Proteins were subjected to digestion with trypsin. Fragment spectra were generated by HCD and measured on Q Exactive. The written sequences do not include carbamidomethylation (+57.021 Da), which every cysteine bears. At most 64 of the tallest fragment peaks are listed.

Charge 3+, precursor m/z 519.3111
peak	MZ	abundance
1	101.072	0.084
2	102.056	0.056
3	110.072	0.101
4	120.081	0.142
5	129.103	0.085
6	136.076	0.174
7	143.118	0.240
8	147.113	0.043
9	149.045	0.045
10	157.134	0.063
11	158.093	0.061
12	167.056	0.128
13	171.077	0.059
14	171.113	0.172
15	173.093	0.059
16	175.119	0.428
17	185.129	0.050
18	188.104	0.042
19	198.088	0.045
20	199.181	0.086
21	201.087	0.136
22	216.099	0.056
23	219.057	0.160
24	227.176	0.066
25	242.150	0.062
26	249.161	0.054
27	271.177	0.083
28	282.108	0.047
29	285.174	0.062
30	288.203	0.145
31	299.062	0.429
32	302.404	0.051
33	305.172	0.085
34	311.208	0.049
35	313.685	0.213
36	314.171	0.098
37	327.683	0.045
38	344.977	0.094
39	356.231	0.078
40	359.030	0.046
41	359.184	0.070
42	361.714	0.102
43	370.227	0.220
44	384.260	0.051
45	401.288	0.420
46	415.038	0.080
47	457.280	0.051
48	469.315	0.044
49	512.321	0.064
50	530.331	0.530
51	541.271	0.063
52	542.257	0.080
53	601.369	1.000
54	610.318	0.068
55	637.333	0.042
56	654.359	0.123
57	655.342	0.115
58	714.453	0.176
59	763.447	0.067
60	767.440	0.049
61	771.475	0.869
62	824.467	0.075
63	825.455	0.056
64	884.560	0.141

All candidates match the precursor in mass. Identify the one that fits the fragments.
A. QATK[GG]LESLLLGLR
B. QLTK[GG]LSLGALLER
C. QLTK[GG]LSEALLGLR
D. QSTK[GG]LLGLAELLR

The answer is D. Counting the matched b and y ions gives 2 for A, 5 for B, 4 for C and 9 for D.

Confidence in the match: almost certain
Assignments: 101.072: a1, 102.056: imm(E), 143.118: LG-CO internal, 157.134: LA-CO internal, 158.093: y1-NH3, 171.113: LG internal, 173.093: AE-CO internal, 175.119: y1, 185.129: LA internal, 188.104: a2, 198.088: b2-H2O, 199.181: LL-CO internal, 201.087: AE internal, 216.099: b2, 227.176: LL internal, 242.150: GLA internal, 271.177: y2-NH3, 288.203: y2, 314.171: LAE internal, 327.683: b5-H2O^2, 356.231: K[GG]L internal, 384.260: y3-NH3, 401.288: y3, 457.280: TK[GG]L internal, 469.315: K[GG]LL internal, 512.321: y4-H2O, 530.331: y4, 541.271: b4-H2O, 542.257: b4-NH3, 601.369: y5, 654.359: b5-H2O, 655.342: b5-NH3, 714.453: y6, 767.440: b6-H2O, 771.475: y7, 824.467: b7-H2O, 825.455: b7-NH3, 884.560: y8